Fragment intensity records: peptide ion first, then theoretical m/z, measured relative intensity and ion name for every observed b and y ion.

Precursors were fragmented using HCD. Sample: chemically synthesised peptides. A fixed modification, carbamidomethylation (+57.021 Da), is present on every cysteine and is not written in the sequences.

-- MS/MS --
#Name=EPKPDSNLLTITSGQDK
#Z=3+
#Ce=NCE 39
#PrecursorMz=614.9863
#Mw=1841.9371
m/z	I(rel)	Annotation
635.30	100	y6
534.25	63	y5
849.43	62	y8
447.22	44	y4
262.14	36	y2
748.38	33	y7
768.35	27	b7
881.44	17	b8
147.11	13	y1
962.52	12	y9
390.20	9	y3
355.20	2	b3
994.52	2	b9

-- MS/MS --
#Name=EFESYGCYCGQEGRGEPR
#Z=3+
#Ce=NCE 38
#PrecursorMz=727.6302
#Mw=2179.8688
m/z	I(rel)	Annotation
272.17	100	y2
763.32	59	y13^2
888.36	25	y15^2
175.12	20	y1
844.85	19	y14^2
654.79	18	y11^2
277.12	13	b2
734.81	11	y12^2
573.26	11	y10^2
952.89	10	y16^2
458.24	10	y4
493.24	7	y9^2
336.18	5	y6^2
671.36	4	y6
401.21	2	y3
406.16	2	b3
985.48	2	y9
400.70	1	y7^2

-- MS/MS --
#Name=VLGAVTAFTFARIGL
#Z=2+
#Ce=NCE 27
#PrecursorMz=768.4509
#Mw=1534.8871
m/z	I(rel)	Annotation
1096.61	100	y10
341.22	81	b4
924.53	67	y8
777.46	45	y7
995.57	44	y9
270.18	40	b3
1323.74	36	y13
1195.68	34	y11
213.16	30	b2
440.29	30	b5
676.41	24	y6
529.35	17	y5
458.31	15	y4
759.44	14	b8
612.37	11	b7
541.33	8	b6
617.85	7	b12^2
302.21	6	y3
1234.69	6	b12
1266.72	5	y12
1078.59	4	b11
189.12	3	y2
718.92	3	y14^2
674.39	2	b13^2
702.90	2	b14^2
1007.56	2	b10
132.10	2	y1
1436.83	1	y14
860.49	1	b9
598.35	1	y11^2
548.81	1	y10^2
662.37	1	y13^2
1347.78	1	b13
462.77	1	y8^2
633.86	1	y12^2

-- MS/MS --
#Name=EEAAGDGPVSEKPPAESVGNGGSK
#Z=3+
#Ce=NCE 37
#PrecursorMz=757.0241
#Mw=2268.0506
m/z	I(rel)	Annotation
1099.54	100	y12
550.27	44	y12^2
259.09	37	b2
519.25	34	y6
1002.49	27	y11
705.35	22	y8
330.13	16	b3
348.19	14	y4
618.32	10	y7
905.43	9	y10
834.40	9	y9
462.23	8	y5
1227.63	8	y13
501.75	8	y11^2
234.14	7	y2
614.32	7	y13^2
291.17	6	y3
848.93	6	y18^2
722.36	5	y15^2
147.11	5	y1
1443.71	5	y15
906.44	4	y19^2
934.95	4	y20^2
1356.68	3	y14
820.42	2	y17^2
970.47	2	y21^2
826.38	1	b17^2
1005.99	1	y22^2
401.17	1	b4
453.22	1	y10^2
771.89	1	y16^2
353.18	1	y8^2

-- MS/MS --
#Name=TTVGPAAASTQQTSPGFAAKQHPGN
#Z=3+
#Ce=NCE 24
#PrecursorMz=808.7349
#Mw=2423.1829
m/z	I(rel)	Annotation
1062.02	100	y22^2
1033.51	81	y21^2
913.94	56	y18^2
878.42	36	y17^2
1111.55	32	y23^2
949.46	30	y19^2
203.10	29	b2
359.19	20	b4
287.14	18	y3
562.29	16	y11^2
1123.56	14	y11
834.91	12	y16^2
985.49	11	b11
984.98	9	y20^2
784.38	7	y15^2
605.80	6	y12^2
598.32	6	b7
1069.53	6	b22^2
720.35	5	y14^2
1210.60	5	y12
822.42	5	y8
656.33	4	y13^2
302.17	4	b3
527.28	4	b6
969.49	3	y9
751.38	3	y7
680.35	3	y6
669.36	3	b8
1311.64	2	y13
424.19	2	y4
1026.51	1	y10
1439.70	1	y14
1301.63	1	b14
552.25	1	y5
857.44	1	b10
1113.55	1	b12
190.08	1	y2
411.71	1	y8^2
376.20	1	y7^2
456.25	1	b5
485.25	1	y9^2

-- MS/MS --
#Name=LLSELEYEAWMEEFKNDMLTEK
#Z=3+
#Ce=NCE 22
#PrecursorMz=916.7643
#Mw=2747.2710
m/z	I(rel)	Annotation
227.18	100	b2
1261.56	85	y20^2
1096.98	49	y17^2
1153.52	37	y18^2
1032.46	36	y16^2
443.25	26	b4
950.93	21	y15^2
556.33	20	b5
314.21	17	b3
1218.04	17	y19^2
685.38	15	b6
886.41	13	y14^2
850.89	11	y13^2
848.44	7	b7
850.40	6	y7
1254.60	5	y10
627.81	4	y10^2
621.33	4	y5
377.20	3	y3
757.85	3	y12^2
1318.10	3	y21^2
147.11	2	y1

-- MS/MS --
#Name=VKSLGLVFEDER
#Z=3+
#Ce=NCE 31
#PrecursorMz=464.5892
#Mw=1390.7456
m/z	I(rel)	Annotation
695.30	100	y5
304.16	59	y2
548.23	50	y4
598.39	44	b6
419.19	33	y3
697.46	15	b7
175.12	15	y1
348.15	15	y5^2
794.37	10	y6
485.31	6	b5
228.17	5	b2
315.20	2	b3
844.53	1	b8
428.29	1	b4
964.47	1	y8
646.85	1	y11^2
487.29	1	b9^2
299.70	1	b6^2

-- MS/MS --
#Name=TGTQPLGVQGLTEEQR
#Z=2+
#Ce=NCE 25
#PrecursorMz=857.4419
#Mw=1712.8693
m/z	I(rel)	Annotation
1326.70	100	y12
663.85	68	y12^2
1116.56	34	y10
960.47	33	y8
832.42	24	y7
388.18	23	b4
662.31	12	y5
754.41	11	b8
727.88	10	y13^2
1059.54	9	y9
598.32	8	b6
1229.65	8	y11
260.12	6	b3
882.47	6	b9
303.18	5	y2
159.08	5	b2
561.26	4	y4
432.22	4	y3
655.34	4	b7
778.41	3	y14^2
1052.57	3	b11
775.39	3	y6
485.24	2	b5
175.12	2	y1
1454.76	1	y13
1411.71	1	b14
1282.66	1	b13
615.33	1	y11^2
1153.62	1	b12
806.92	1	y15^2

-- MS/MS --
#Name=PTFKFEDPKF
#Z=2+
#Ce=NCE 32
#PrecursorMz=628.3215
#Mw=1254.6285
m/z	I(rel)	Annotation
391.23	100	y3
865.41	81	b7
294.18	30	y2
166.09	22	y1
474.27	18	b4
199.11	17	b2
750.38	16	b6
1057.54	12	y8
621.34	11	b5
782.37	11	y6
910.47	9	y7
1158.58	8	y9
346.18	7	b3
545.78	6	b9^2
635.30	4	y5
506.26	4	y4
433.21	4	b7^2
481.73	3	b8^2
962.46	3	b8
529.27	1	y8^2
455.74	1	y7^2

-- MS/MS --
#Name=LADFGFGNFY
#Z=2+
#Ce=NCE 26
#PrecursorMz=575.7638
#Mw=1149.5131
m/z	I(rel)	Annotation
182.08	100	y1
822.38	43	b8
969.45	40	b9
329.15	36	y2
651.31	21	b6
185.13	19	b2
300.16	16	b3
504.25	15	b5
704.30	9	y6
708.34	8	b7

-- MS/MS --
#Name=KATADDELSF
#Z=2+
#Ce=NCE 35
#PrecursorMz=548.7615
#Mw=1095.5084
m/z	I(rel)	Annotation
166.09	100	y1
253.12	71	y2
731.32	32	b7
844.40	20	b8
602.28	11	b6
931.44	8	b9
487.25	6	b5
466.22	3	b9^2
301.19	3	b3
200.14	3	b2
372.22	3	b4
366.16	1	b7^2
366.20	1	y3
244.13	1	b5^2

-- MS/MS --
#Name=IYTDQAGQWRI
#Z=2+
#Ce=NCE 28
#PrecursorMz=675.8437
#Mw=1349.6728
m/z	I(rel)	Annotation
1074.53	100	y9
659.36	42	y5
730.40	39	y6
973.48	34	y8
277.15	32	b2
858.46	27	y7
1237.60	18	y10
474.28	14	y3
610.30	13	b10^2
288.20	9	y2
619.30	8	y10^2
378.20	7	b3
602.34	5	y4
537.77	4	y9^2
493.23	4	b4
692.33	3	b6
621.29	2	b5
1219.59	2	b10
429.73	2	y7^2
877.41	1	b8
487.25	1	y8^2
1063.48	1	b9

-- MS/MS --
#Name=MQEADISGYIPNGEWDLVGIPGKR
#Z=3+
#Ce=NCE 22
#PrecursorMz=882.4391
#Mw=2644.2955
m/z	I(rel)	Annotation
979.51	100	y18^2
769.41	69	y14^2
260.11	59	b2
1193.61	49	y22^2
935.99	47	y17^2
1093.57	30	y20^2
1129.08	29	y21^2
389.15	27	b3
688.30	25	b6
825.95	24	y15^2
575.21	23	b5
457.29	21	y4
1036.05	20	y19^2
460.19	15	b4
907.48	13	y16^2
1108.50	12	b10
995.41	12	b9
627.39	11	y6
775.33	11	b7
1537.81	8	y14
726.46	4	y7
1257.63	4	y23^2
832.35	3	b8
954.57	3	y9
175.12	2	y1
570.83	2	y10^2
420.28	2	y8^2